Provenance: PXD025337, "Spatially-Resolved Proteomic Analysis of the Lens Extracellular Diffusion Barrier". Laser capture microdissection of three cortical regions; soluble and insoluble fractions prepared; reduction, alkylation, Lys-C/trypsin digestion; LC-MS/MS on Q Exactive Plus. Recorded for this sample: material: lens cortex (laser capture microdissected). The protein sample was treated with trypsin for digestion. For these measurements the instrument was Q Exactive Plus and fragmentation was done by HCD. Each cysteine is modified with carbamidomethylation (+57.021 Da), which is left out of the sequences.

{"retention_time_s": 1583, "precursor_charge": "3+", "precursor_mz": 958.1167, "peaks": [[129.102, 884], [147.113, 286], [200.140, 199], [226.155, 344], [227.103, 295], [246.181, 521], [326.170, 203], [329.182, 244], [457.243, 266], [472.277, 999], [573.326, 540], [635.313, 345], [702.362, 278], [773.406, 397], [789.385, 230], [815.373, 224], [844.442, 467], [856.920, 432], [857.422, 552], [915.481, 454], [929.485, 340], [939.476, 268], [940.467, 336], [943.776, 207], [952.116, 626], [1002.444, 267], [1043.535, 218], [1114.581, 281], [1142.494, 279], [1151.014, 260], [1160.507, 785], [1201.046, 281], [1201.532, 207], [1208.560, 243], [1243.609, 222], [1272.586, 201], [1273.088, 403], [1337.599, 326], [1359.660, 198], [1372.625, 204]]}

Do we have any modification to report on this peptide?
Yes, record deamidation on N16.

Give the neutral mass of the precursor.
The expression (m/z − 1.00728) × 3 evaluates to 2871.328 Da.

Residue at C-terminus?
K, lysine.

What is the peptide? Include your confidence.
KAEGAGTEEEGTPKEN[+0.9840]EAQAAAETPEVK, probability 0.95

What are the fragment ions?
147.11 = y1, 246.18 = y2, 472.28 = y4, 573.33 = y5, 702.36 = y6, 773.41 = y7, 844.44 = y8, 915.48 = y9, 1043.54 = y10, 1114.58 = y11, 1243.61 = y12, 856.92 = y16²⁺, 1208.56 = y23²⁺, 1272.59 = y25²⁺, 1372.63 = y27²⁺, 200.14 = b2, 329.18 = b3, 457.24 = b5, 1002.44 = b10, 1160.51 = b12, 815.37 = b16²⁺, 1201.05 = b24²⁺, 129.10 = y1-H2O, 1142.49 = b12-H2O, 952.12 = p-H2O³⁺, 226.16 = int PK, 227.10 = int PE, 326.17 = int PEV, 857.42 = y16²⁺ iso1, 1273.09 = y25²⁺ iso1

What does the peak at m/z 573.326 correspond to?
m/z 573.326 is identified as y5, representing the last 5 residues (TPEVK), charge 1+.